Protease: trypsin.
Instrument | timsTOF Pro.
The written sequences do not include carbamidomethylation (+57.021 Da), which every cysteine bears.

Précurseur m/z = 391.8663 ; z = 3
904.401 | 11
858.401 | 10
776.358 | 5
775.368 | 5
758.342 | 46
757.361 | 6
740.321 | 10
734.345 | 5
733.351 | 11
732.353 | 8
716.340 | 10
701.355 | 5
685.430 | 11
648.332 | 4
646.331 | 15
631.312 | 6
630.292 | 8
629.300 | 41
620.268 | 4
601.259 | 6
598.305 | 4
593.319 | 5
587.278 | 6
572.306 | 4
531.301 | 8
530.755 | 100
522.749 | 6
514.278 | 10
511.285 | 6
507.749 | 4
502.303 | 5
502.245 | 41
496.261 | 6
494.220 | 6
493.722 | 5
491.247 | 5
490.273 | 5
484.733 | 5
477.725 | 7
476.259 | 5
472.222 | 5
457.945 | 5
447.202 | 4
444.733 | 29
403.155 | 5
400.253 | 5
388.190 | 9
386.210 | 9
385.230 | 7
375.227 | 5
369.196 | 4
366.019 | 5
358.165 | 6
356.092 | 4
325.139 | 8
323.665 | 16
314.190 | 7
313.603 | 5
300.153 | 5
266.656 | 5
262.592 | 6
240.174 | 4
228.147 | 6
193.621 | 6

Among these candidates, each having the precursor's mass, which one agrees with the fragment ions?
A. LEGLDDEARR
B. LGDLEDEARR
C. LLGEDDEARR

B - LGDLEDEARR. Matches among the b and y ions: 5 for A, 8 for B and 4 for C.

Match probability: 0.99
Matched peaks: 228.147 AR internal; 314.190 y2-NH3+; 323.665 y5++; 358.165 DLE internal; 385.230 y3-NH3+; 388.190 y6++; 444.733 y7++; 502.245 y8++; 514.278 y4-NH3+; 530.755 y9++; 531.301 y4+; 629.300 y5-NH3+; 646.331 y5+; 757.361 y6-H2O+; 758.342 y6-NH3+; 775.368 y6+